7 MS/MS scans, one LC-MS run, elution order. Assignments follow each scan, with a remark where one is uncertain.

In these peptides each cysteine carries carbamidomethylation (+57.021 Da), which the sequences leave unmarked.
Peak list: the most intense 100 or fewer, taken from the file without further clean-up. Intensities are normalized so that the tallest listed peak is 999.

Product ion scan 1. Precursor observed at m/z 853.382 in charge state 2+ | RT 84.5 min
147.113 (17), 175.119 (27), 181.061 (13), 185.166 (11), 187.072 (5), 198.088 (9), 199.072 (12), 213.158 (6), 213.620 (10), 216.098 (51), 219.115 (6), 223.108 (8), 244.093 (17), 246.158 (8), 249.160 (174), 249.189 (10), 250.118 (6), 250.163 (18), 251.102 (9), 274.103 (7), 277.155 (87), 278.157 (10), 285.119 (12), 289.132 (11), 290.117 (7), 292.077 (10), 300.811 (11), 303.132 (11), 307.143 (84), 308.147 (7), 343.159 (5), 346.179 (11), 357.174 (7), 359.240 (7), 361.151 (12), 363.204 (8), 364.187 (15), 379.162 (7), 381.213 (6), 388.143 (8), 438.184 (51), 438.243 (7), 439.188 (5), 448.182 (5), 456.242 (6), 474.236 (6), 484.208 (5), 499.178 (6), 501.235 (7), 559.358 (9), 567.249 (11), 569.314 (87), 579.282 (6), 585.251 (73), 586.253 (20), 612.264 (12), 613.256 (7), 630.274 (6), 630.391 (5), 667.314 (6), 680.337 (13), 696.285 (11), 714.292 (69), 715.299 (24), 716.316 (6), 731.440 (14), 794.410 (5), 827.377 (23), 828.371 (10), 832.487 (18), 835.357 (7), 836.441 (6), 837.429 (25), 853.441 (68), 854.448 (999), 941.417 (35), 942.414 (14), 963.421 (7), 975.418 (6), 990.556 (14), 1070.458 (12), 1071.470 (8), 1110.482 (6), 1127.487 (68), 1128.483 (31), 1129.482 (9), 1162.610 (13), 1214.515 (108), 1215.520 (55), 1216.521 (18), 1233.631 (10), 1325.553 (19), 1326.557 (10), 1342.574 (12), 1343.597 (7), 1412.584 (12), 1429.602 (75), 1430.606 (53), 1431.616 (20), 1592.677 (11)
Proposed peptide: IYSQSGENIEFMCK
Probability correct: 0.99
What each peak is:
147.113 y1
187.072 internal GE
198.088 internal SQ-18
216.098 internal SQ
223.108 internal YS-28
244.093 internal EN
249.160 a2
250.163 a2+i
251.102 internal YS
274.103 internal SGE
277.155 b2
278.157 b2+i
285.119 internal SQS-18
289.132 y2-18
290.117 y2-17
292.077 internal MC
303.132 internal SQS
307.143 y2
308.147 y2+i
346.179 b3-18
357.174 internal ENI
361.151 internal YSQ-18
364.187 b3
379.162 internal YSQ
388.143 internal SGEN
438.184 y3
439.188 y3+i
474.236 b4-18
579.282 b5
585.251 y4
586.253 y4+i
696.285 y5-18
714.292 y5
715.299 y5+i
827.377 y6
941.417 y7
942.414 y7+i
1070.458 y8
1071.470 y8+i
1127.487 y9
1128.483 y9+i
1129.482 y9+2i
1214.515 y10
1215.520 y10+i
1216.521 y10+2i
1325.553 y11-17
1326.557 y11-17+i
1342.574 y11
1412.584 y12-17
1429.602 y12
1430.606 y12+i
1431.616 y12+2i
1592.677 y13

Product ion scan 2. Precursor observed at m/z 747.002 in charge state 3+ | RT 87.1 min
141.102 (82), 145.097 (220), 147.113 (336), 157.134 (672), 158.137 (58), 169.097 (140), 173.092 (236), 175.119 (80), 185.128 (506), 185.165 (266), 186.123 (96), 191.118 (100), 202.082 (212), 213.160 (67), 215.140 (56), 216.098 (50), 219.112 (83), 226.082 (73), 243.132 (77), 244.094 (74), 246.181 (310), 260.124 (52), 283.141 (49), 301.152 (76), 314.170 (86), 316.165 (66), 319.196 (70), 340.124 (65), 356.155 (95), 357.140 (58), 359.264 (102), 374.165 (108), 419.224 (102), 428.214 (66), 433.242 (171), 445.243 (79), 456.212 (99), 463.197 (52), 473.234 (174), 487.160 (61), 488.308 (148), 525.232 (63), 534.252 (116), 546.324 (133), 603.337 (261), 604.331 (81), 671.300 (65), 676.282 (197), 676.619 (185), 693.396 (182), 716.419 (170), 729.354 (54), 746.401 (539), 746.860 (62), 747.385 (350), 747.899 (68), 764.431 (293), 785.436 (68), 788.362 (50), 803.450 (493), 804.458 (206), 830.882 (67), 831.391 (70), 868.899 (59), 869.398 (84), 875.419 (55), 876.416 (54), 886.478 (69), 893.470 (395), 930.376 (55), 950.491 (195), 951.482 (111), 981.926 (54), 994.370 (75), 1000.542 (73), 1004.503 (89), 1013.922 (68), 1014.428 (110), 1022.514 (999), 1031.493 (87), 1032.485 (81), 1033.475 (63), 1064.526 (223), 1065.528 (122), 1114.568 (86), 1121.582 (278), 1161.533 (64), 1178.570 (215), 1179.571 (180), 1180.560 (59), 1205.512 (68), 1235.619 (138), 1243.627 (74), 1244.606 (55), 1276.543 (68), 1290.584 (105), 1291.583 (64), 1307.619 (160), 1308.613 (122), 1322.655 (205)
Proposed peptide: VIPAFM(+15.99)CQAGDFTNHN(+0.98)GTGGK
Probability correct: 0.90
What each peak is:
147.113 y1
173.092 y4-17(2+)
185.165 a2
186.123 y2-18
213.160 b2
419.224 y5
534.252 y6
671.300 y7
676.282 y19(3+)
676.619 y19(3+)+i
981.926 y19-64(2+)
1013.922 y19(2+)
1014.428 y19(2+)+i
1033.475 y10
1205.512 y12
1276.543 y13

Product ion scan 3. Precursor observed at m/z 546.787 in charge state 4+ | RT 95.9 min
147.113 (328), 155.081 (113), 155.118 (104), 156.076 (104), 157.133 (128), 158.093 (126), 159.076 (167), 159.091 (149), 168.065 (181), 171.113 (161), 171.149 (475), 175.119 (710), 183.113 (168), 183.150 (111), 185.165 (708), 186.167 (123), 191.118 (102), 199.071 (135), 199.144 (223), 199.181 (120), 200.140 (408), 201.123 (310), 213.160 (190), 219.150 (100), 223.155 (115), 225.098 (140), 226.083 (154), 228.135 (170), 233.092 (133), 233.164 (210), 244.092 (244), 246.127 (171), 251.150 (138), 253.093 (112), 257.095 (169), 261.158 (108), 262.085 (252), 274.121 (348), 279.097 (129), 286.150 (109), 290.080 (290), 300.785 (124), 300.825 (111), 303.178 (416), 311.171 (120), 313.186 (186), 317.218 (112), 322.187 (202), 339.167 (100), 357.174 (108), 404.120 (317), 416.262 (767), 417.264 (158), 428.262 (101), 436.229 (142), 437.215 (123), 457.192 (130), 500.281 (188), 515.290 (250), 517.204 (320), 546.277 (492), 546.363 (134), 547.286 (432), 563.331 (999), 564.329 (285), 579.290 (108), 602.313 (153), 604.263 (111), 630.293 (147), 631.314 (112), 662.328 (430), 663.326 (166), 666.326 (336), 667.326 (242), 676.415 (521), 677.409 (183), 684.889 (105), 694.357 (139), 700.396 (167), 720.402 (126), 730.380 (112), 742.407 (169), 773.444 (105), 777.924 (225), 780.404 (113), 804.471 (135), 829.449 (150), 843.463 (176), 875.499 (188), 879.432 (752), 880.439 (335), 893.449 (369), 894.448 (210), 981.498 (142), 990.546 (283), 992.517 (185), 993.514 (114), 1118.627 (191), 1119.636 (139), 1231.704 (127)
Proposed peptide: LCENIAN(+0.98)HLKDAQLFIQR
Probability correct: 0.98
What each peak is:
158.093 y1-17
175.119 y1
246.127 a2
274.121 b2
286.150 y2-17
303.178 y2
313.186 internal AQL
416.262 y3
417.264 y3+i
437.215 b11(3+)
517.204 b4
563.331 y4
564.329 y4+i
630.293 b5
676.415 y5
684.889 y11(2+)
742.407 y12(2+)
777.924 y13(2+)
804.471 y6
875.499 y7
990.546 y8
1118.627 y9
1119.636 y9+i
1231.704 y10

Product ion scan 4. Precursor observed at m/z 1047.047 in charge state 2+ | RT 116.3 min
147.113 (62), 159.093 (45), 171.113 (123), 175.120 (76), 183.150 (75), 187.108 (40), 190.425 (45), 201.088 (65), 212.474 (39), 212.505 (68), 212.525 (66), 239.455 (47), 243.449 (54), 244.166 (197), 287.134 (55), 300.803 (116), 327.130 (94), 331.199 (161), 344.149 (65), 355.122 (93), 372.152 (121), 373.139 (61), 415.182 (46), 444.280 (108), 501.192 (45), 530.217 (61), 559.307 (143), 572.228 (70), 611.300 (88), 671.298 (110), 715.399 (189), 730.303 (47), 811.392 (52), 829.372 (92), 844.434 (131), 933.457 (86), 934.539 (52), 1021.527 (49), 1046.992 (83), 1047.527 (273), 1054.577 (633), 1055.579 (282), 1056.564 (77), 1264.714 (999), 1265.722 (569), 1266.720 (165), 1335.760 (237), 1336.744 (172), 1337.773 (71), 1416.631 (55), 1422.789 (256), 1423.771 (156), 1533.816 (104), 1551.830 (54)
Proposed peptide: VAEN(+0.98)GAQSAPLPLEGVDISPK
Probability correct: 0.95
Other contenders: VAENGAQ(+0.98)SAPLPLEGVDISPK, 0.05
Localization is not certain.
What each peak is, taking the likeliest candidate:
147.113 y1
171.113 b2
201.088 internal AE
244.166 y2
287.134 internal AQS
331.199 y3
372.152 internal N(+0.98)GAQ
415.182 b4
444.280 y4
559.307 y5
611.300 internal PLEGVD
671.298 b7
715.399 y7
829.372 b9
844.434 y8
1054.577 y10
1055.579 y10+i
1264.714 y12
1265.722 y12+i
1266.720 y12+2i
1335.760 y13
1422.789 y14
1533.816 y15-17

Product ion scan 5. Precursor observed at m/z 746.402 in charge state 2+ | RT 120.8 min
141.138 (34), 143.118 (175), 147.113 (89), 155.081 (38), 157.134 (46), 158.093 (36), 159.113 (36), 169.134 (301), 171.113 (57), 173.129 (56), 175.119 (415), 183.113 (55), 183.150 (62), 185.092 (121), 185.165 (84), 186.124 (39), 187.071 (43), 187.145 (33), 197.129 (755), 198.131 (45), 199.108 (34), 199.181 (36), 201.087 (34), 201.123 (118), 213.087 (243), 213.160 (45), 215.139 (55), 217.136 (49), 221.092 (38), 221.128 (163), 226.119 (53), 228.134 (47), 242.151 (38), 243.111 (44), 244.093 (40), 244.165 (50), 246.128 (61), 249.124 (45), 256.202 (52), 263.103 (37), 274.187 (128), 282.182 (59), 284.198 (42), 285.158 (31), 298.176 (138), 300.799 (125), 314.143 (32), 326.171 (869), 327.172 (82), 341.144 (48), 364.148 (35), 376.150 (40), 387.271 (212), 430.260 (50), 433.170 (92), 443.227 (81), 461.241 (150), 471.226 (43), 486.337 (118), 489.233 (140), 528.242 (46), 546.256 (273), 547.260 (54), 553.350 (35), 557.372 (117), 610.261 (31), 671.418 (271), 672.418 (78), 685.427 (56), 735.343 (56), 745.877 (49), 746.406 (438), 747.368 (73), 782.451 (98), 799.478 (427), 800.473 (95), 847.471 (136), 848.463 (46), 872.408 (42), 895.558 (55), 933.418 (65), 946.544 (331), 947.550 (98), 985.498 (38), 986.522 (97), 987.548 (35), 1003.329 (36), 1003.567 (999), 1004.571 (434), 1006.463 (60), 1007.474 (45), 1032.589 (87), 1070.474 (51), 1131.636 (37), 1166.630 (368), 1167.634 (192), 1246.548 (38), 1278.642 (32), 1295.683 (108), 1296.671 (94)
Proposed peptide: (+26.02)-LGEYGFQNAVLVR
Probability correct: 0.85
What each peak is:
143.118 internal AV-28
158.093 y1-17
169.134 a2
171.113 internal AV
175.119 y1
185.165 internal VL-28
187.071 internal GE
197.129 b2
198.131 b2+i
213.160 internal VL
221.092 internal YG
274.187 y2
284.198 internal AVL
298.176 a3
314.143 internal QNA
326.171 b3
327.172 b3+i
387.271 y3
461.241 a4
471.226 b4-18
486.337 y4
489.233 b4
528.242 b5-18
546.256 b5
547.260 b5+i
557.372 y5
671.418 y6
672.418 y6+i
746.406 precursor(2+)
782.451 y7-17
799.478 y7
946.544 y8
947.550 y8+i
1003.567 y9
1004.571 y9+i
1006.463 b9
1007.474 b9+i
1166.630 y10
1167.634 y10+i
1278.642 y11-17
1295.683 y11

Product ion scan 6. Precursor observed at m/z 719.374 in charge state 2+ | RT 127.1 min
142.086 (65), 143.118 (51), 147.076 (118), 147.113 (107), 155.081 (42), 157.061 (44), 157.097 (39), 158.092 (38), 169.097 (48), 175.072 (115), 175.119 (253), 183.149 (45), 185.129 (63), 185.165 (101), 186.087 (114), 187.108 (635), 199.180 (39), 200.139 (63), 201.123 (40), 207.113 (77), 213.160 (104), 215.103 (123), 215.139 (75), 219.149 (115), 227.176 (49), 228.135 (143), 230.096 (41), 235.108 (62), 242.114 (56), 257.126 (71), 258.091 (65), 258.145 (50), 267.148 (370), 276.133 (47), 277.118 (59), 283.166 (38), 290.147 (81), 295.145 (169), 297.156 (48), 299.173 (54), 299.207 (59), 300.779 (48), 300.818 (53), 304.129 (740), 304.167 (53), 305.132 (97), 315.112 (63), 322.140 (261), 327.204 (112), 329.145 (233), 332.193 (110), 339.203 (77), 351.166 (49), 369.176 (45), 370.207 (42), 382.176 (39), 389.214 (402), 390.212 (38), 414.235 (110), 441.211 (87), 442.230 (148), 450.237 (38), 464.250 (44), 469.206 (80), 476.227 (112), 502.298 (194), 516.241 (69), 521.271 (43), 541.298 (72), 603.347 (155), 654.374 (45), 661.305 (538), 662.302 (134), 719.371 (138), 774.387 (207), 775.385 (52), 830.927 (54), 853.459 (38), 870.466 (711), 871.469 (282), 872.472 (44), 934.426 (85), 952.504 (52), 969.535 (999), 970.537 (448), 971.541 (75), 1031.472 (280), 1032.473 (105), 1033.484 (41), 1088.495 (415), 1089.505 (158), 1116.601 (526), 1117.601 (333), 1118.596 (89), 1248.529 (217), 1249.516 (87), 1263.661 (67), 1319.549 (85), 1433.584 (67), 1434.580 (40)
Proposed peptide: SSFFVN(-17.03)GLTLGGQK
Probability correct: 0.70
What each peak is:
147.076 a2
147.113 y1
157.061 b2-18
175.072 b2
228.135 internal LGG
258.145 y2-17
304.129 b3-18
305.132 b3-18+i
322.140 b3
332.193 y3
369.176 internal N(-17.03)GLT
382.176 internal SFF
389.214 y4
441.211 a4
469.206 b4
502.298 y5
603.347 y6
719.371 precursor(2+)
870.466 y9
871.469 y9+i
872.472 y9+2i
952.504 y10-17
969.535 y10
970.537 y10+i
971.541 y10+2i
1116.601 y11
1117.601 y11+i
1118.596 y11+2i
1263.661 y12

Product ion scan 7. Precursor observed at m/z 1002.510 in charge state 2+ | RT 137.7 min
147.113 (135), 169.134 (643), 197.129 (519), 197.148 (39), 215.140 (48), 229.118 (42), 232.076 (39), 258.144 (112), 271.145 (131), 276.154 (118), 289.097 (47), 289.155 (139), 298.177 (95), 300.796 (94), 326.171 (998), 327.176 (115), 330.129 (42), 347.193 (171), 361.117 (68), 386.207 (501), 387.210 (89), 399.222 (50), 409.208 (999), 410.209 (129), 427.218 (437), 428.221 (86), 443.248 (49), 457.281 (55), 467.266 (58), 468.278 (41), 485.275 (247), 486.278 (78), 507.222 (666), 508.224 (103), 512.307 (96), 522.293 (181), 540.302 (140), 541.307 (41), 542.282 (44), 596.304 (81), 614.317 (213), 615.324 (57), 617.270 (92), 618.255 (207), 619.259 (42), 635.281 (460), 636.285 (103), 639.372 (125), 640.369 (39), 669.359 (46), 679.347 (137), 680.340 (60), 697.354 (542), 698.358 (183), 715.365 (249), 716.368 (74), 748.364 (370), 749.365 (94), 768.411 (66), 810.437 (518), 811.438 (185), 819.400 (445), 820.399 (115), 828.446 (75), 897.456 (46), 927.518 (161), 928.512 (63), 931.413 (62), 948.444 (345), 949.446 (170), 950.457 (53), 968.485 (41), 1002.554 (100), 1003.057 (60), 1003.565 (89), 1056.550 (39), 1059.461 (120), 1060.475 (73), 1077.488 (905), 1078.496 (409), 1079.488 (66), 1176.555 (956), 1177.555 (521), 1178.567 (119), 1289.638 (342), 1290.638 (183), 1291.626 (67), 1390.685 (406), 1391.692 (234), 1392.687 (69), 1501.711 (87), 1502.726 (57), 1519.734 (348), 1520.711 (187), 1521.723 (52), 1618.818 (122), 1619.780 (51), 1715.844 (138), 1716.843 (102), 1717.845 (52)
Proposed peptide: (+27.99)-IFPVETLVEEAIQCAEK
Probability correct: 0.80
What each peak is:
147.113 y1
169.134 internal PV-28
197.129 internal PV
215.140 internal TL
229.118 internal VE
232.076 internal CA
258.144 y2-18
271.145 b2-18
276.154 y2
289.097 internal QC
289.155 b2
326.171 internal PVE
327.176 internal PVE+i
330.129 internal EEA
347.193 y3
361.117 internal CAE
386.207 b3
387.210 b3+i
427.218 internal PVET
428.221 internal PVET+i
443.248 internal VETL
457.281 a4
467.266 b4-18
485.275 b4
486.278 b4+i
507.222 y4
508.224 y4+i
540.302 internal PVETL
541.307 internal PVETL+i
596.304 b5-18
614.317 b5
615.324 b5+i
617.270 y5-18
618.255 y5-17
619.259 y5-17+i
635.281 y5
636.285 y5+i
639.372 internal PVETLV
640.369 internal PVETLV+i
697.354 b6-18
698.358 b6-18+i
715.365 b6
716.368 b6+i
748.364 y6
749.365 y6+i
810.437 b7-18
811.438 b7-18+i
819.400 y7
820.399 y7+i
828.446 b7
927.518 b8
931.413 y8-17
948.444 y8
949.446 y8+i
950.457 y8+2i
1056.550 b9
1077.488 y9
1078.496 y9+i
1176.555 y10
1177.555 y10+i
1178.567 y10+2i
1289.638 y11
1290.638 y11+i
1390.685 y12
1391.692 y12+i
1392.687 y12+2i
1501.711 y13-18
1502.726 y13-18+i
1519.734 y13
1715.844 y15
1716.843 y15+i
1717.845 y15+2i

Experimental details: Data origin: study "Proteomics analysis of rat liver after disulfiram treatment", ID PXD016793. Origin (species): Rattus norvegicus. The sample: strain: Sprague-Dawley; material: liver; treatment: disulfiram; dose: 100 mg/kg body weight; medium: standard diet; time: 12 weeks. Proteins were digested with trypsin. MS/MS on Q Exactive, fragmentation by HCD.